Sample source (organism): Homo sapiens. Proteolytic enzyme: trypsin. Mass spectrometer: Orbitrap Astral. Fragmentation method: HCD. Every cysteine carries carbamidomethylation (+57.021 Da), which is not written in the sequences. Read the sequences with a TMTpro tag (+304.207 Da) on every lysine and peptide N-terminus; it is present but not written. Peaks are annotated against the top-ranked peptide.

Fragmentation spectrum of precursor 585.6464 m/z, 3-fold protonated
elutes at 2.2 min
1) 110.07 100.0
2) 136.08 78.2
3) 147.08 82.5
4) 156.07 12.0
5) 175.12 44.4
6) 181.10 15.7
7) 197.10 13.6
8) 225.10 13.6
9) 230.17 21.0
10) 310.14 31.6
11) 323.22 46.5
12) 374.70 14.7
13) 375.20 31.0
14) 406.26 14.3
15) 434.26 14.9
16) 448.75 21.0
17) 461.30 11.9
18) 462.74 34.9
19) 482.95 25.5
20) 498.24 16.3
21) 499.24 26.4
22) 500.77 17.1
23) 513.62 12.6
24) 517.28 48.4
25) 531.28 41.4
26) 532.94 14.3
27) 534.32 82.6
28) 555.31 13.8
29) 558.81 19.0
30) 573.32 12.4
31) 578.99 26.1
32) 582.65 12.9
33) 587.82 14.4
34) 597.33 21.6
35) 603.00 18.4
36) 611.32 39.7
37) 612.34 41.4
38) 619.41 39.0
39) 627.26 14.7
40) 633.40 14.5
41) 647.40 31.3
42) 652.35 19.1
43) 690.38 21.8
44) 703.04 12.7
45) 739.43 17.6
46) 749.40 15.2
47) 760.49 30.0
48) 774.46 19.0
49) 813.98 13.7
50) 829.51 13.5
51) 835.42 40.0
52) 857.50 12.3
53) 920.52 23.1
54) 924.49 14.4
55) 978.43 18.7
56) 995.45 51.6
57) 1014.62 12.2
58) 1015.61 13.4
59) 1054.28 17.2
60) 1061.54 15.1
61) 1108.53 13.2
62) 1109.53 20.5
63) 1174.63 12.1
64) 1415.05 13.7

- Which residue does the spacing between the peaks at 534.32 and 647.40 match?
  The spacing comes out at 113.08. That corresponds to leucine or isoleucine (L/I), residue mass 113.08.

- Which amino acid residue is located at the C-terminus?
  Arginine, symbol R.

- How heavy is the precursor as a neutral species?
  First m/z − 1.00728, then × 3: 1753.917 Da.

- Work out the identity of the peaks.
  imm(H) 110.07 | y1 175.12 | y6^2 374.70 | b1 406.26 | y4 498.24 | b2 534.32 | y5 611.32 | a3 619.41 | b3 647.40 | b4 760.49 | y7 835.42 | b5 920.52 | y8-NH3 978.43 | y8 995.45 | y9 1108.53

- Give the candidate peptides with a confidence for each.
  TQILCSHLEGHR (firm)

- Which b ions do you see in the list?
  b1, b2, b3, b4 and b5.

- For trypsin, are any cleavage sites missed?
  None present.

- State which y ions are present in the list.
  y1, y4, y5, y6, y7, y8 and y9.

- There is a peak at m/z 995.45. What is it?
  The signal at m/z 995.45 is annotated y8: the last 8 residues (CSHLEGHR), charge 1+.